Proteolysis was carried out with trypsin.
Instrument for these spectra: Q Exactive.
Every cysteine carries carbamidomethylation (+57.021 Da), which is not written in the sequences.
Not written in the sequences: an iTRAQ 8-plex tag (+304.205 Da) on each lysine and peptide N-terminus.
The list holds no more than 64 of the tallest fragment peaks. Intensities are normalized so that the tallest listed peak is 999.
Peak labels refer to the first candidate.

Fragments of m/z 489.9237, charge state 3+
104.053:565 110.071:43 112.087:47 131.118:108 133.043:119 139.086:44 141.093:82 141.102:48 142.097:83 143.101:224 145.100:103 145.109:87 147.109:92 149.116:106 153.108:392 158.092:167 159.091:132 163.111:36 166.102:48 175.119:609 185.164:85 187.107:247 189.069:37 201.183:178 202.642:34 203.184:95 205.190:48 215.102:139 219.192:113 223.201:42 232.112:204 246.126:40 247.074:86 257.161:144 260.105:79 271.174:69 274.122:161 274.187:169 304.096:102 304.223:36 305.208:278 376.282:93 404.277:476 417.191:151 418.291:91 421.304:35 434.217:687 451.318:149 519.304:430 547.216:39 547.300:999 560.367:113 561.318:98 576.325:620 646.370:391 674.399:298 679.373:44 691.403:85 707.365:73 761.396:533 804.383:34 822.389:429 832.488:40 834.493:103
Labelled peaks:
m/z 104.053: imm(M)
m/z 112.087: imm(R-NH3)
m/z 133.043: imm(C(cam))
m/z 158.092: y1-NH3
m/z 175.119: y1
m/z 187.107: internal DV-CO
m/z 189.069: internal GM
m/z 215.102: internal DV
m/z 232.112: internal CV-CO
m/z 246.126: internal LC-CO
m/z 247.074: internal MD
m/z 257.161: y2-NH3
m/z 260.105: internal CV
m/z 274.122: internal LC
m/z 274.187: y2
m/z 304.096: internal DGM
m/z 376.282: a1
m/z 404.277: b1
m/z 417.191: y3-NH3
m/z 434.217: y3
m/z 519.304: b2
m/z 547.300: y4
m/z 576.325: b3
m/z 646.370: y5
m/z 679.373: a4
m/z 707.365: b4
m/z 761.396: y6
m/z 804.383: b5-H2O
m/z 822.389: b5
Likeliest peptide: VDGMDVLCVR [99%]
Modifications: only the fixed ones; Molecular formula: C54[13C]7H106N17[15N]O19S2; Theoretical neutral mass: 1466.7528 Da; Error: -2.4 ppm; Explained intensity: 68%; Bond coverage: 9 of 9; Protein match: Pyruvate dehydrogenase E1 component subunit alpha (PDHA1, A0A142G5I5); Protein positions: 257-266; Taxon: Ctenopharyngodon idella; Observed mass: 1466.749 Da